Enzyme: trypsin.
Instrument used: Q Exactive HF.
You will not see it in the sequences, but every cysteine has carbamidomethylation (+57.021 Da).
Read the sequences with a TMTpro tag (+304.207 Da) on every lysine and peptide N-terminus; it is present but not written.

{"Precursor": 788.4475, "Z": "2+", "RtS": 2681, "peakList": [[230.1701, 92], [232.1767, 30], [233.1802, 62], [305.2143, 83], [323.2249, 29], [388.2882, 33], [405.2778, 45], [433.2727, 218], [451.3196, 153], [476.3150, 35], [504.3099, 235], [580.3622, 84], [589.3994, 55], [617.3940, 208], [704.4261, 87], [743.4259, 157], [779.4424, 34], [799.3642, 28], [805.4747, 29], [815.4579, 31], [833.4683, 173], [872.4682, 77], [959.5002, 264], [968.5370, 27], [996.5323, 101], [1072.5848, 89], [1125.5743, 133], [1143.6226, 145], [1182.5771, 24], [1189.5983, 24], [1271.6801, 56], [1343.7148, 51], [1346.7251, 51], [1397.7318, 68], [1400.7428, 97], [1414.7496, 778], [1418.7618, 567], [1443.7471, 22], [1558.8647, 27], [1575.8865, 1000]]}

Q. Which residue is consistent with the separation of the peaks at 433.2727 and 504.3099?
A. Measured gap 71.0372 versus residue mass 71.0371: a match to alanine (A).

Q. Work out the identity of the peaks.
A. 1575.8865 (prec); 959.5002 (y(5)); 504.3099 (b(2)); 433.2727 (b(1)); 617.3940 (b(3)); 833.4683 (b(5)); 743.4259 (y(3)); 451.3196 (y(1)); 1143.6226 (y(7)); 1125.5743 (b(7)); 996.5323 (b(6)); 1072.5848 (y(6)); 704.4261 (b(4)); 580.3622 (y(2)); 305.2143 (intact tag); 872.4682 (y(4)); 589.3994 (a(3)); 405.2778 (a(1)); 476.3150 (a(2)); 779.4424 (prec-H2O²⁺); 815.4579 (b(5)-H2O); 805.4747 (a(5)); 968.5370 (a(6))

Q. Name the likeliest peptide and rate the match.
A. QAISEYEK
Conf.: 99%
Next best: -

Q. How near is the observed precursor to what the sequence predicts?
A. Theory gives m/z 788.4473; the error is then +0.2 ppm.

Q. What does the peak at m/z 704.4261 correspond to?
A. At m/z 704.4261 the ion is b(4), which denotes the first 4 residues (QAIS), charge 1+.

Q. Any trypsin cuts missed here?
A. The peptide contains none.